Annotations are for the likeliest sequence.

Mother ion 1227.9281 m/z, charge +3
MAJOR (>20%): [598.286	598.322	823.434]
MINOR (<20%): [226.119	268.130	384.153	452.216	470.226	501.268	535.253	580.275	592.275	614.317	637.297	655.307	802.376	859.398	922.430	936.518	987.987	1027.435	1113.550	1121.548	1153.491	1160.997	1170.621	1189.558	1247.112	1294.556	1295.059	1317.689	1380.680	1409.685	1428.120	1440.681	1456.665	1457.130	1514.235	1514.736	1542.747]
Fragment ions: 226.12 [internal PQ] | 268.13 [internal GPP[Oxidation]] | 384.15 [b5-H2O] | 452.22 [internal PPQE] | 501.27 [y4] | 535.25 [internal PP[Oxidation]GPP[Oxidation]G] | 580.28 [b7-H2O] | 598.29 [b7] | 598.32 [y5] | 637.30 [b8-H2O] | 655.31 [b8] | 823.43 [y7] | 922.43 [b11] | 936.52 [y8] | 987.99 [y18^2] | 1121.55 [y21^2] | 1170.62 [y10] | 1189.56 [b14] | 1247.11 [y24^2] | 1317.69 [y11] | 1380.68 [y27^2] | 1440.68 [b17] | 1514.24 [y30^2] | 1514.74 [y30^2 isotope] | 1542.75 [y31^2]
Leading candidate: TGDAGPVGPP[Oxidation]GPP[Oxidation]GPPGPP[Oxidation]GPPSGGFDFSFLPQPPQEK
Match probability: 0.15
Other possibilities: TGDAGPVGPP[Oxidation]GPP[Oxidation]GPP[Oxidation]GPPGPPSGGFDFSFLPQPPQEK - 0.15
Observed mass: 3680.762 Da

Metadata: Large felid subfossils from the Japanese Archipelago, long assumed to be tigers, were examined by ancient DNA, palaeoproteomics and radiocarbon dating to resolve their identity. Palaeoproteomics checked ancient bone peptides for lion- or tiger-diagnostic variants, using reference proteomes generated from bones of a modern museum lion and tiger; these runs are the modern reference specimens. Sample conditions: organism: Panthera leo; material: bone; setting: modern museum specimen; extract: ammonium bicarbonate extraction, trypsin digestion. Cleavage enzyme: trypsin. Fragmentation: HCD; instrument: Orbitrap Exploris 480.